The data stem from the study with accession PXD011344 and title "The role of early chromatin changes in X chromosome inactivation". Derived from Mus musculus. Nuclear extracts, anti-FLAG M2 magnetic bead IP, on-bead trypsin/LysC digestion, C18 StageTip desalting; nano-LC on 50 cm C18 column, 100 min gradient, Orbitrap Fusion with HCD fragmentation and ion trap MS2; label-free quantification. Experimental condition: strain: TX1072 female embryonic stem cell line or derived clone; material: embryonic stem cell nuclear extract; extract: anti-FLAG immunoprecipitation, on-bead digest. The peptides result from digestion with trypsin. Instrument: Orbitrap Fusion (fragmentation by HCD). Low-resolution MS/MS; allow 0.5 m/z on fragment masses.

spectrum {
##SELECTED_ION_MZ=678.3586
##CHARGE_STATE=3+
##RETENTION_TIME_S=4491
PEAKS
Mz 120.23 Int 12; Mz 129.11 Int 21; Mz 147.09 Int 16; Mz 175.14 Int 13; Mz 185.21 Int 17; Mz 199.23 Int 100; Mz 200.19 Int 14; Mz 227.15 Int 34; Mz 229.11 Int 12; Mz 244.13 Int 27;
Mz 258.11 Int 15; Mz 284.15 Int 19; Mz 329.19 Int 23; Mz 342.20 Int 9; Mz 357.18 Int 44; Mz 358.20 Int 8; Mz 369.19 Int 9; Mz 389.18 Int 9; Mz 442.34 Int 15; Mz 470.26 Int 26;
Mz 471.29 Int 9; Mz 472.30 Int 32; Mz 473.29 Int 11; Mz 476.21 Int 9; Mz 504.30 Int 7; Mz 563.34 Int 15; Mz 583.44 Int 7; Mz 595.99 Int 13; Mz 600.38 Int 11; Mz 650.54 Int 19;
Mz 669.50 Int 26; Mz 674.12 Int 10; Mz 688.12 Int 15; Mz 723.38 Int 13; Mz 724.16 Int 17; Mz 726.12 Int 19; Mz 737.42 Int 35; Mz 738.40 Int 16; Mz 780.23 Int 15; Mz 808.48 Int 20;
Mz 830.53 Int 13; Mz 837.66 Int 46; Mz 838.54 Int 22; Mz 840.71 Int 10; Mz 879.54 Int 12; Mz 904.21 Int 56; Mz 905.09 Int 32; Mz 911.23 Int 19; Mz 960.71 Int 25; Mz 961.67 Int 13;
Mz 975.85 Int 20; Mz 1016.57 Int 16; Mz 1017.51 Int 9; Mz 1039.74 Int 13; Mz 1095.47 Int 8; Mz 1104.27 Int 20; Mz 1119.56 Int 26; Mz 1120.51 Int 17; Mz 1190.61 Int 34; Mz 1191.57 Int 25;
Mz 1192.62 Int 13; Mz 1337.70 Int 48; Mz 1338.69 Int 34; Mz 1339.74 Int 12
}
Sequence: ILGADLIFACGETEKPEVK (99%)
Molecular formula: C91H149N21O29S; Monoisotopic mass: 2032.0551 Da; Precursor error: -0.5 ppm; Matched intensity: 49%; Cleavages seen: 13 of 18; Neutral mass: 2032.054 Da; Residues the ladder does not order: A4-D5, G11-E12, T13-E14, P16-V18
Peak identities:
immonium F: 120.23
y1-H2O: 129.11
y1: 147.09
a2: 199.23
b2: 227.15
b3: 284.15
b5: 470.26
b5 iso1: 471.29
y4: 472.30
y4 iso1: 473.29
y11++: 595.99
y5: 600.38
y12++: 669.50
y13++: 726.12
y7: 830.53
y17++: 904.21
y18++: 960.71
y9: 1016.57
y10: 1119.56
y10 iso1: 1120.51
y11: 1190.61
y11 iso1: 1191.57
y12: 1337.70
y12 iso1: 1338.69